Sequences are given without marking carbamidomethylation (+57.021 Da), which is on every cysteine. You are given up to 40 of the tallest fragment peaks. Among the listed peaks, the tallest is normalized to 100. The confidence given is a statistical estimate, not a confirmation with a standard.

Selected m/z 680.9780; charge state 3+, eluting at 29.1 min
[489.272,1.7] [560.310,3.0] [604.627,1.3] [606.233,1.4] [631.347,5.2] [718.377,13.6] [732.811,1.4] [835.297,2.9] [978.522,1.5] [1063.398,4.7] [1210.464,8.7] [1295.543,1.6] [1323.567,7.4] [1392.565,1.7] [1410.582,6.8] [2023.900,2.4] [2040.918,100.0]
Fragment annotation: y4 489.272; y5 560.310; y6 631.347; y7 718.377; b7 835.297; y9 978.522; b9 1063.398; b10 1210.464; b12-H2O 1392.565; b12 1410.582; precursor 2040.918
Candidate sequences: {"DDDTNHHIDFISAASNLR": "good, 90%"}
PTMs: none | Formula: C85H129N27O32 | Precursor mass error: -8.6 ppm | Explained intensity: 91% | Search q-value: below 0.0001 | Neutral mass: 2039.912 Da

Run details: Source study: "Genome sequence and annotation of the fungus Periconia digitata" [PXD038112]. Sample species: Periconia digitata. The sample: strain: Y3 (CNCM I-4278); material: mycelium. For digestion, trypsin was used. Spectra were acquired on timsTOF Pro.